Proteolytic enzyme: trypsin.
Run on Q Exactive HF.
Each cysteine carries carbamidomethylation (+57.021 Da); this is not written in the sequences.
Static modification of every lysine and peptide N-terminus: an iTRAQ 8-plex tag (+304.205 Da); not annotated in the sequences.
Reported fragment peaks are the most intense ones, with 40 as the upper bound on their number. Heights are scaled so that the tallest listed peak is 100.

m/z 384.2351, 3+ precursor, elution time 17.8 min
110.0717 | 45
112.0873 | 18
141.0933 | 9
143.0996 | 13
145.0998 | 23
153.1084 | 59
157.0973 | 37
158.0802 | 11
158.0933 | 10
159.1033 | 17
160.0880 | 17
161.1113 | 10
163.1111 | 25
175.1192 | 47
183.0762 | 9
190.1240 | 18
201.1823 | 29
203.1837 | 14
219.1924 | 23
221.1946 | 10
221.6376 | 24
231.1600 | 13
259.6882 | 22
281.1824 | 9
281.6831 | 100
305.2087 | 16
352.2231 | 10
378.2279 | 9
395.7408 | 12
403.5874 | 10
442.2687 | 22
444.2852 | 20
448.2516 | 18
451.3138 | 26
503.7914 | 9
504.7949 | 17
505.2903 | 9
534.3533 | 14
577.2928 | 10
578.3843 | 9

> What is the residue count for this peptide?
The peptide is 7 residues long.

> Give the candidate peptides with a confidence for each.
RIESVSR
Confidence: 98%

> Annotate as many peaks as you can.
[(112.09, "Imm-R-NH3"), (158.09, "y1-NH3"), (175.12, "y1"), (231.16, "b1 2+"), (352.22, "b3 2+"), (378.23, "p-H2O 3+"), (395.74, "b4 2+"), (448.25, "y4"), (577.29, "y5")]

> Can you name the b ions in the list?
b1, b3 and b4.